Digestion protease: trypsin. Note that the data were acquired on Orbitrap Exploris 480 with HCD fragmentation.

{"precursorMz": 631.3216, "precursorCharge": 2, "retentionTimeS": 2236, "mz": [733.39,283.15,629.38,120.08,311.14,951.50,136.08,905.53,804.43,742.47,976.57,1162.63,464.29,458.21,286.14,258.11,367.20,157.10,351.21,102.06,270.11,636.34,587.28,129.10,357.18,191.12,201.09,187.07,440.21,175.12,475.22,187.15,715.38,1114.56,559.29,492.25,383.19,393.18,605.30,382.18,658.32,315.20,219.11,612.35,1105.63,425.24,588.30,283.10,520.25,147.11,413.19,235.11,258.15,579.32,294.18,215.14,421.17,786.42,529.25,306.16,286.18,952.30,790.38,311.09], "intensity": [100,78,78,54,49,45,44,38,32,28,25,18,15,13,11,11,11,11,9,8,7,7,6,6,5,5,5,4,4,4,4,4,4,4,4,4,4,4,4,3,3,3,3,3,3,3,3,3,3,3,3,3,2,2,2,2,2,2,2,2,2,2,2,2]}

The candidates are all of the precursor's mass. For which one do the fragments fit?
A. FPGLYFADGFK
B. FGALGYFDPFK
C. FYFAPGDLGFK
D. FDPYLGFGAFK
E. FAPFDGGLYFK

FYFAPGDLGFK, option C.

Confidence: 99%
Assignments:
m/z 147.11: y1
m/z 294.18: y2
m/z 351.21: y3
m/z 464.29: y4
m/z 579.32: y5
m/z 636.34: y6
m/z 733.39: y7
m/z 367.20: y7 2+
m/z 804.43: y8
m/z 951.50: y9
m/z 1114.56: y10
m/z 311.14: b2
m/z 458.21: b3
m/z 529.25: b4
m/z 129.10: y1-H2O
m/z 715.38: y7-H2O
m/z 786.42: y8-H2O
m/z 283.15: a2
m/z 191.12: internal-FA-CO
m/z 219.11: internal-FA
m/z 270.11: internal-PGD
m/z 382.18: internal-YFA
m/z 383.19: internal-PGDL
m/z 440.21: internal-PGDLG
m/z 587.28: internal-PGDLGF
m/z 120.08: immonium F
m/z 136.08: immonium Y
Probable second peptide in the scan: VGEAYLPLLMR (2+, m/z 631.36): b2 157.10, y1 175.12, b3 286.14, y2 306.16, b4 357.18, b5 520.25, y5 629.38, y6 742.47, y7 905.53, y8 976.57, y10 1162.63